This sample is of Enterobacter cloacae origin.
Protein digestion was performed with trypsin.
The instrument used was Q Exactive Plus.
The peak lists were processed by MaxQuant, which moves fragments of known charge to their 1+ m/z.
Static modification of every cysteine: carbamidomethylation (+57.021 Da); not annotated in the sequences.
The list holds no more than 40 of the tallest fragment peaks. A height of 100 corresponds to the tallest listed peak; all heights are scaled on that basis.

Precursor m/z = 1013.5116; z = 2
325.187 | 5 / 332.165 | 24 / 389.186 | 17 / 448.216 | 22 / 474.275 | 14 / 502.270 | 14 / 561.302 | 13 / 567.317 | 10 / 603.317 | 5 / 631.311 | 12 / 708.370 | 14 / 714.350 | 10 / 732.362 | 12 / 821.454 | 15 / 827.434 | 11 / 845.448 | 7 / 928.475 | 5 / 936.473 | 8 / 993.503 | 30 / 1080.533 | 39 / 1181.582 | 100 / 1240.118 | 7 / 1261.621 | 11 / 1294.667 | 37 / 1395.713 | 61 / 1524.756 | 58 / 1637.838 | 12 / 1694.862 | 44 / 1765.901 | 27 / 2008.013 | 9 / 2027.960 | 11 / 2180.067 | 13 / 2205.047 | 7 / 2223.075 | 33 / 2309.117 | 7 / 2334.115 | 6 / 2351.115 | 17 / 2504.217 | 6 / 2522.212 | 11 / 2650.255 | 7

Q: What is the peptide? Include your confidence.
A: {"M(ox)IAGLETITSGDLFIGDTR": 0.99}

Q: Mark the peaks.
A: 325.187 -> b4-CH4SO+; 332.165 -> b3+; 389.186 -> b4+; 448.216 -> y4+; 474.275 -> a5+; 502.270 -> b5+; 561.302 -> y5+; 567.317 -> b6-CH4SO+; 603.317 -> a6+; 631.311 -> b6+; 708.370 -> y6+; 714.350 -> b7-H2O+; 732.362 -> b7+; 821.454 -> y7+; 827.434 -> b8-H2O+; 845.448 -> b8+; 928.475 -> b9-H2O+; 936.473 -> y8+; 993.503 -> y9+; 1080.533 -> y10+; 1181.582 -> y11+; 1294.667 -> y12+; 1395.713 -> y13+; 1524.756 -> y14+; 1637.838 -> y15+; 1694.862 -> y16+; 1765.901 -> y17+